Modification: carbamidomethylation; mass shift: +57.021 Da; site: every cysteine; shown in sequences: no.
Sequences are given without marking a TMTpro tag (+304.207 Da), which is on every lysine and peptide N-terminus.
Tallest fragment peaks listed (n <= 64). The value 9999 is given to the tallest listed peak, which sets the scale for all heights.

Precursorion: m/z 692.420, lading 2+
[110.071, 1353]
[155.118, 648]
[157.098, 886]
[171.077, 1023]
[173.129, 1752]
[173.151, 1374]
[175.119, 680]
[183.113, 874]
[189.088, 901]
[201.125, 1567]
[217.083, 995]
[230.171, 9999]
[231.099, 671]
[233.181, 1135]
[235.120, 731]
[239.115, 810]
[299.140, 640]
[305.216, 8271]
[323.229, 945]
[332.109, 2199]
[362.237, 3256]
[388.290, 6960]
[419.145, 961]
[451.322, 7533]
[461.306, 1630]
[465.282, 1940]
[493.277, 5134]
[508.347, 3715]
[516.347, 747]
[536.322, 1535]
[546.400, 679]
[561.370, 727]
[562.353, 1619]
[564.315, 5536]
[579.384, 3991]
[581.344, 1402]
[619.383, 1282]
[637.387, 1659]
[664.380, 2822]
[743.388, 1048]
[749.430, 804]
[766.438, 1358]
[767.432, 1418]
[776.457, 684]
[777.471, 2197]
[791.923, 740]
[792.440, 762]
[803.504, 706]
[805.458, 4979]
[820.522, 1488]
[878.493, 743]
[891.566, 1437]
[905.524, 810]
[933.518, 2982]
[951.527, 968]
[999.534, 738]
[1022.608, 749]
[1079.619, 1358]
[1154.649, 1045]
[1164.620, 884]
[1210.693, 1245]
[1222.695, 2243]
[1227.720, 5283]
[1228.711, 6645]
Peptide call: GMAQIQK (confidence 95%)
Mods: only the fixed ones
Molecular formula: C48[13C]14H108N12[15N]4O16S
Theoretical neutral mass: 1382.8201 Da
Share of listed intensity explained: 39%
Backbone bonds with an ion: 5 of 6
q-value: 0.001
Observed mass: 1382.825 Da
Residues the ladder does not order: Q4-I5
Fragment matches:
y(1) 451.322
y(2) 579.384
y(4) 820.522
y(5) 891.566
y(6) 1022.608
b(1) 362.237
b(2) 493.277
b(3) 564.315
b(5) 805.458
b(6) 933.518
y(2)-H2O 561.370
y(2)-NH3 562.353
y(4)-NH3 803.504
a(2) 465.282
a(3) 536.322
a(6) 905.524
whole tag 305.216

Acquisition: In terms of species, the sample is from Mus musculus. The sample: material: medial prefrontal cortex. Proteins were digested with trypsin. The mass spectrometer was Orbitrap Fusion Lumos.